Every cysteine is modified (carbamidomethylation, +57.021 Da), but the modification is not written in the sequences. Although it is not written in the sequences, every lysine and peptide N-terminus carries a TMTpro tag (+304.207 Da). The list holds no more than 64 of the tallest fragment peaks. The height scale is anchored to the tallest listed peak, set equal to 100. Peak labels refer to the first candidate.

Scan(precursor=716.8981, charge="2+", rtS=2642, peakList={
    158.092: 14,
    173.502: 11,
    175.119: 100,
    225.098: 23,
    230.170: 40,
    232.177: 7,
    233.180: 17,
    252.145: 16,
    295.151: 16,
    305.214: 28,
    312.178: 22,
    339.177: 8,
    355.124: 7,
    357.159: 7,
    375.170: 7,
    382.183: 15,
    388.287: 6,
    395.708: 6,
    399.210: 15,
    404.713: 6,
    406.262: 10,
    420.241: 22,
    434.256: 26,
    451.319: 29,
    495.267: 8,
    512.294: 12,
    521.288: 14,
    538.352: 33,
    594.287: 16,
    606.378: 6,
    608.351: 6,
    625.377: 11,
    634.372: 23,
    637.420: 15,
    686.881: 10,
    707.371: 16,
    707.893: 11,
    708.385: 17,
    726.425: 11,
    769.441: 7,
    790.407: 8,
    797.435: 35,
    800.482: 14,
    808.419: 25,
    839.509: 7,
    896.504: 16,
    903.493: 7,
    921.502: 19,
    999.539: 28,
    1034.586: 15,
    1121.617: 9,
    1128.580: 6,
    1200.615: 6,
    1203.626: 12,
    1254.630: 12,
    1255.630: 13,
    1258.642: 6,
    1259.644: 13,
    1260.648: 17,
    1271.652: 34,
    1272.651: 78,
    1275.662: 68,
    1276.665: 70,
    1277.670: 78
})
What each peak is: {"y1": 175.119, "y2": 312.178, "y3": 399.210, "y4": 512.294, "y5": 625.377, "y6": 726.425, "y7": 839.509, "y8": 999.539, "b1": 434.256, "b2": 594.287, "b3": 707.371, "b4": 808.419, "b5": 921.502, "b6": 1034.586, "b7": 1121.617, "y1-NH3": 158.092, "y2-NH3": 295.151, "y3-NH3": 382.183, "y4-NH3": 495.267, "y5-NH3": 608.351, "b4-H2O": 790.407, "b5-H2O": 903.493, "a1": 406.262, "parent-H2O(2+)": 707.893, "parent-NH3(2+)": 708.385, "internal CLT-H2O": 357.159, "internal CLT": 375.170, "whole tag": 305.214}
Assignment: ECLTLLSHR
Certainty: 99%
PTMs: only the fixed ones; Elemental formula: C55[13C]7H106N16[15N]2O18S; Calculated monoisotopic mass: 1431.7829 Da; Explained intensity: 38%; Backbone bonds with an ion: 8 of 8; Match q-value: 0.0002; Observed mass: 1431.782 Da

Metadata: organism=Rattus norvegicus. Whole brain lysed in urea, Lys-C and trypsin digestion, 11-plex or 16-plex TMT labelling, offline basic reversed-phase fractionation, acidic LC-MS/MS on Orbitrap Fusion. Digestion: trypsin. The instrument in this experiment was Orbitrap Fusion; ions were fragmented by HCD.